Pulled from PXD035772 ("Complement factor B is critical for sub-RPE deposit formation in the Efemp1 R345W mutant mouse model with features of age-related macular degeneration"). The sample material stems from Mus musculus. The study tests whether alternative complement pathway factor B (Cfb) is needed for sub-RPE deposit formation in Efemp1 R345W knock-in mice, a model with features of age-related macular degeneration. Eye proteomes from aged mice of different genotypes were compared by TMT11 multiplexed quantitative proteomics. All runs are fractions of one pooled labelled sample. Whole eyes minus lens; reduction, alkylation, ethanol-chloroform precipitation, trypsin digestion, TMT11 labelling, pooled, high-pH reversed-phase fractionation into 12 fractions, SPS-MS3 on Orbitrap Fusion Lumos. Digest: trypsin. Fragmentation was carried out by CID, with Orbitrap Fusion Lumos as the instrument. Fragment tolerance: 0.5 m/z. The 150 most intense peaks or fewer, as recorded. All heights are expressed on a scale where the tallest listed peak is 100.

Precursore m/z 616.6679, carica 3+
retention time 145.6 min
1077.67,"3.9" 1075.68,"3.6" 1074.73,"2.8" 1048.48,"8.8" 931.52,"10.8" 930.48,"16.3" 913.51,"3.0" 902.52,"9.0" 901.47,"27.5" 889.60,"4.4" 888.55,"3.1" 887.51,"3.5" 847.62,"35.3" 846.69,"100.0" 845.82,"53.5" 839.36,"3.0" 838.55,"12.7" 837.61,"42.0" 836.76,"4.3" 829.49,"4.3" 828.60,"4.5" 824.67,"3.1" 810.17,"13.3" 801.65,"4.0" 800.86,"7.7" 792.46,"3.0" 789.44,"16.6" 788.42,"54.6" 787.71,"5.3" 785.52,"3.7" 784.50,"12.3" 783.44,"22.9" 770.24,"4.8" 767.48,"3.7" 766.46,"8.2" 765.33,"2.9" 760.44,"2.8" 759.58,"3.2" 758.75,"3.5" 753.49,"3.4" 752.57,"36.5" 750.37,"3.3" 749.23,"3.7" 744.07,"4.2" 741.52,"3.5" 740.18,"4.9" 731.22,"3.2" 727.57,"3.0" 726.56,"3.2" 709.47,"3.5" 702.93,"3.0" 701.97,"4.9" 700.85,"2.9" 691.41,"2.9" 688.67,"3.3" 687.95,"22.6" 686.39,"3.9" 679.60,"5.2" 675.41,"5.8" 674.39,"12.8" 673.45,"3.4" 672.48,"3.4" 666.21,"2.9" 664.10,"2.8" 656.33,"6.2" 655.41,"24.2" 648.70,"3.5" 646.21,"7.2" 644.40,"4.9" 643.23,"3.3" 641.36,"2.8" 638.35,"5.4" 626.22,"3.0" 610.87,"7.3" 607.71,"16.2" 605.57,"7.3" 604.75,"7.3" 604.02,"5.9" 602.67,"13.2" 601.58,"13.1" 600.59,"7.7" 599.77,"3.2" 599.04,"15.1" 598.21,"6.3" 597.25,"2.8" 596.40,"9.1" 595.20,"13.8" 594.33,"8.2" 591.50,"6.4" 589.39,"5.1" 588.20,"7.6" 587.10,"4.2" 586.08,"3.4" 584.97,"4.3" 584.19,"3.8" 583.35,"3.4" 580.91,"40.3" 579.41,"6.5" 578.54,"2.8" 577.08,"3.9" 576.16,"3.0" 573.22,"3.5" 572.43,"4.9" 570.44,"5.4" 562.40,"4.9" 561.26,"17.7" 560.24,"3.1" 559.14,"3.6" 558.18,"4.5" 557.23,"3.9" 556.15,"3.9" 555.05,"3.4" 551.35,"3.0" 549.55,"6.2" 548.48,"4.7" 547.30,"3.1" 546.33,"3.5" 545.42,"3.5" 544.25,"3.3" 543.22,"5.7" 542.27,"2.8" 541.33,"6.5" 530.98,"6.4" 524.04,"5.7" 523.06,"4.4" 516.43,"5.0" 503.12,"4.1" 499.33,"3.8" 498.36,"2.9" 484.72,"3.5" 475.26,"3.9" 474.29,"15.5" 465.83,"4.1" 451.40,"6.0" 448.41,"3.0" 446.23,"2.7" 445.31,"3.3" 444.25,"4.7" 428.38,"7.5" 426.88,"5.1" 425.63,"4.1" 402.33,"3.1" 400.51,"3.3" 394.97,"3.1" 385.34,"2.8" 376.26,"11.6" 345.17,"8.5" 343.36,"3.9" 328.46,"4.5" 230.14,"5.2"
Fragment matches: 672.48: y(5), 687.95: y(11)(2+), 752.57: y(12)(2+) +E, 345.17: b(1) +[TMT6plex]-D, 561.26: b(3) +ES, 674.39: b(4) +L, 788.42: b(5) +N, 901.47: b(6) +I, 1048.48: b(7) +F, 837.61: b(12)(2+), 655.41: y(5)-NH3, 783.44: y(6)-NH3, 930.48: y(7)-NH3, 474.29: b(2) or y(7)(2+), 562.40: b(3) isotope, 675.41: b(4) isotope, 784.50: y(6)-NH3 isotope, 789.44: b(5) isotope, 902.52: b(6) isotope, 931.52: y(7)-NH3 isotope
Peptide matches:
  [TMT6plex]-DESLNIFQNLNRR - almost certain
Mass error: -1.8 ppm | Share of listed intensity explained: 31% | Bonds covered: 9 of 12 | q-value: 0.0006 | From protein: Rod cGMP-specific 3',5'-cyclic phosphodiesterase subunit alpha (Pde6a, P27664) | Residues: 641-653 | Precursor neutral mass: 1846.982 Da | Stretches of unproven order: N9-R12